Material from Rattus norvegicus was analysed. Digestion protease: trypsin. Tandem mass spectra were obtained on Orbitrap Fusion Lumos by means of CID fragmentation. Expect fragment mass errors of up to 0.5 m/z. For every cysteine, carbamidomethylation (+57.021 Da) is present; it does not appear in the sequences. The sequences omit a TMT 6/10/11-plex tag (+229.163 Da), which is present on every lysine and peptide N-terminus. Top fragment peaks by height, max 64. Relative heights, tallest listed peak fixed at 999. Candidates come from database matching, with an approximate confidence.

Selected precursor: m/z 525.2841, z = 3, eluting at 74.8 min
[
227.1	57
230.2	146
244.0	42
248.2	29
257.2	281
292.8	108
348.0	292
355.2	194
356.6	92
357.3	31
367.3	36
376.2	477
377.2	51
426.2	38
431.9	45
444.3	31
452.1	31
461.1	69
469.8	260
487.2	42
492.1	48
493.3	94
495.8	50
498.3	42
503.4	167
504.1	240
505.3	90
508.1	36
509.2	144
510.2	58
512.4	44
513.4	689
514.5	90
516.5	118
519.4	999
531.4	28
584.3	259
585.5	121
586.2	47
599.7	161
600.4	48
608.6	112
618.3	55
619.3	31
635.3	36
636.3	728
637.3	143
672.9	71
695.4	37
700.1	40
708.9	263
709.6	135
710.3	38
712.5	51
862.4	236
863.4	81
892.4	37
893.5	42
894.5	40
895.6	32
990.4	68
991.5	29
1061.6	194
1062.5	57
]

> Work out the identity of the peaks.
prec-H2O^3+ 519.4; b4 636.3; y2 513.4; y1 376.2; y2^2+ 257.2; y6^2+ 469.8; y3 584.3; b6 862.4; b8 1061.6; b9^2+ 599.7; b4 iso1 637.3; y3 iso1 585.5; y3^2+ 292.8; y2 iso1 514.5; b6 iso1 863.4; b7 990.4; b8 iso1 1062.5; b4-H2O 618.3; y4 712.5; y1 iso1 377.2; b7^2+ 495.8; b6^2+ 431.9; y4-NH3 695.4; b5^2+ 367.3; b7 iso1 991.5; b8^2+ 531.4

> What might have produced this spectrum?
* TSSMPEQAHK [99%]

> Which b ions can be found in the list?
b4, b5, b6, b7, b8 and b9.